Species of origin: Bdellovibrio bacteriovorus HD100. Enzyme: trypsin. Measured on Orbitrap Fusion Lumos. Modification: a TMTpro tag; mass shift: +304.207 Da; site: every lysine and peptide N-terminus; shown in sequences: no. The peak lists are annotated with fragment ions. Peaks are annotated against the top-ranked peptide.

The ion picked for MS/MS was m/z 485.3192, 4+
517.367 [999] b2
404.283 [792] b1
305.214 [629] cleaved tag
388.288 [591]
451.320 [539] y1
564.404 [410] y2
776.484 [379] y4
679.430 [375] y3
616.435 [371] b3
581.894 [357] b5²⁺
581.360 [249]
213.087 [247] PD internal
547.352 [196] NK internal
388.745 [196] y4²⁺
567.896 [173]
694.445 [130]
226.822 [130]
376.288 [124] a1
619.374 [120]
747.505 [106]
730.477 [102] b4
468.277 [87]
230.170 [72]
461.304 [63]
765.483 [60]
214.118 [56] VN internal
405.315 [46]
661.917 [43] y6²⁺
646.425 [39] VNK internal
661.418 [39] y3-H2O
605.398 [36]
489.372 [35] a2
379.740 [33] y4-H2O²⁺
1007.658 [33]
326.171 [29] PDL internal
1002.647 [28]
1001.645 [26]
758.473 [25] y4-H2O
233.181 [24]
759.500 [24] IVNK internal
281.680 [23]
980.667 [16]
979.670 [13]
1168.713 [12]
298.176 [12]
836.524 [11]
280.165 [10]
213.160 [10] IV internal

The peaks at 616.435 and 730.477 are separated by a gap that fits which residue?
Gap: 114.042 | Match: asparagine (N) | Residue mass: 114.043

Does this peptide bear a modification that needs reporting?
The answer is no.

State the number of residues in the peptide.
A total of 9 residues.

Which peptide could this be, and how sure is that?
VIVNKPDLK, probability 0.99

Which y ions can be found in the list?
y1, y2, y3, y4 and y6.

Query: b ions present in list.
b1, b2, b3, b4 and b5.